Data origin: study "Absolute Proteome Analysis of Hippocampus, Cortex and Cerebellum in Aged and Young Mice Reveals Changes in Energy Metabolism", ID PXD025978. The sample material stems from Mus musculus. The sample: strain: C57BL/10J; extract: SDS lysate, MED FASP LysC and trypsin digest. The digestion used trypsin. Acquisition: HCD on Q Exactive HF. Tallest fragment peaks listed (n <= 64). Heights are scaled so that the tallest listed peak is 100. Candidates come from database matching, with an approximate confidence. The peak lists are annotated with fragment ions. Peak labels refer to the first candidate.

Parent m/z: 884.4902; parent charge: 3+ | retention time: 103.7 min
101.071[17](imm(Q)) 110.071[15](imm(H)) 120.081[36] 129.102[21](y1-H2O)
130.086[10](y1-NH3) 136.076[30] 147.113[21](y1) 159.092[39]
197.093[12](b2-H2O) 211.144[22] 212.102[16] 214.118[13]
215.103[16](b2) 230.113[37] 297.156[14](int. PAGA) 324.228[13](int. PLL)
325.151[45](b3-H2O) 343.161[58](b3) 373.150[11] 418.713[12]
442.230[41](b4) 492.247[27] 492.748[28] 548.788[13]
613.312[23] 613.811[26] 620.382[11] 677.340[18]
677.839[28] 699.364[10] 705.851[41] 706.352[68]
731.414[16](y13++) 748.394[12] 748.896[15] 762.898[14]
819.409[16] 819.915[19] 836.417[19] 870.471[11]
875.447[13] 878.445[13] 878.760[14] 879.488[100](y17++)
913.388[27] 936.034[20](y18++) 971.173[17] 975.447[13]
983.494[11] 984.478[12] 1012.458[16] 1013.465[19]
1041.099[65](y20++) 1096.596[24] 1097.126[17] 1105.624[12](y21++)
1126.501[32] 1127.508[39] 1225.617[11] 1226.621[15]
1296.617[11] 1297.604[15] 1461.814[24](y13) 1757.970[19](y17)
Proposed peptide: [+42.0106]-ATQVEPLLPAGAPLLQAEEHGLARK
How sure: high
Modified residues: acetylation on the N-terminus; Formula: C118H195N33O36; Calculated mass: 2650.4443 Da; Precursor error: +1.7 ppm; Matched intensity: 37%; Bond coverage: 8 of 24; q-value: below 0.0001; Organism: Mus musculus; Order not fixed by the main ion series: A1-T2, P6-L7, P9-A12, P13-R24